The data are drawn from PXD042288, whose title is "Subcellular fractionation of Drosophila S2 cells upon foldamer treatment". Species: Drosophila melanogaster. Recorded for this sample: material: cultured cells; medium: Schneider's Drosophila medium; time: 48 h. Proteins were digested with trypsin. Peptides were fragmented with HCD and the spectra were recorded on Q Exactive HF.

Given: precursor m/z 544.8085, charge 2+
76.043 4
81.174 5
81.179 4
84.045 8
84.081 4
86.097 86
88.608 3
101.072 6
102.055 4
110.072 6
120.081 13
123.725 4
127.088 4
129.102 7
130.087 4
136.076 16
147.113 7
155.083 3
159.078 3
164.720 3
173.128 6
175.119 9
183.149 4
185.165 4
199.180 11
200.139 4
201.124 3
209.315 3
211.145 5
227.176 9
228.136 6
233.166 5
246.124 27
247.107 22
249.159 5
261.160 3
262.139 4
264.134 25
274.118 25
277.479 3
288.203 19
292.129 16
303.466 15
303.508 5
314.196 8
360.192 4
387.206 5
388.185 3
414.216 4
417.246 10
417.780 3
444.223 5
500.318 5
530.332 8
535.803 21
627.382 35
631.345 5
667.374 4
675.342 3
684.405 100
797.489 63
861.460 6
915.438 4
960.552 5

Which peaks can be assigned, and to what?
y1	175.119
y2	288.203
y3	417.246
y4	530.332
y5	627.382
y5(2+)	314.196
y6	684.405
y7	797.489
y8	960.552
b2	292.129
y6-17	667.374
b2-18	274.118
b3-18	387.206
b3-17	388.185
b4-18	444.223
a1	101.072
a2	264.134
prec-18(2+)	535.803
int. GP-28	127.088
int. GP	155.083
int. PL-28	183.149
int. PL	211.145
Imm-E-18	84.045
Imm-L/I	86.097
Imm-E	102.055
Imm-Y	136.076

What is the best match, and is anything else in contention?
QYIGPLELR (99%)

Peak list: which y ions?
y1, y2, y3, y4, y5, y6, y7 and y8.

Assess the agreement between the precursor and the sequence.
Theoretical m/z = 544.8086, thus error = -0.1 ppm.

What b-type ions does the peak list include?
b2.